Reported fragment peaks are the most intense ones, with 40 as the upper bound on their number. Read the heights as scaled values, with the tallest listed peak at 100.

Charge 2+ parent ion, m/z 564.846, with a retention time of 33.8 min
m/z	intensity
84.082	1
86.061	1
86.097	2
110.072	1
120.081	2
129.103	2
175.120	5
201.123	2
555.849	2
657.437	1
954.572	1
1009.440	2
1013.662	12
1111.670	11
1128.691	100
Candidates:
1) DISRIQKIR 0.90
Modified residues: none | Formula: C48H89N17O14 | Calculated monoisotopic mass: 1127.6775 Da | Share of listed intensity explained: 87% | Backbone bonds with an ion: 3 of 8 | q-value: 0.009 | Protein: Eukaryotic translation initiation factor 2-alpha kinase 1 (EIF2AK1, Q9BQI3) | Position in protein: 142-150 | Species: Homo sapiens | Order not shown by the fragments: I2-R4, I5-I8
Matched peaks:
84.082	1	imm(K-NH3)
86.061	1	unknown
86.097	2	imm(L/I)
110.072	1	unknown
120.081	2	unknown
129.103	2	unknown
175.120	5	y1
201.123	2	a2
555.849	2	p-H2O^2+
657.437	1	y5
954.572	1	b8
1009.440	2	unknown
1013.662	12	y8
1111.670	11	unknown
1128.691	100	p

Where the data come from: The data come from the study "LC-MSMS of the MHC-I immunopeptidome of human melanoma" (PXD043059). Origin (species): Homo sapiens. Recorded for this sample: extract: MHC class I immunoprecipitated peptides. Which protease was used? None; the peptides were measured undigested. Acquired on orbitrap.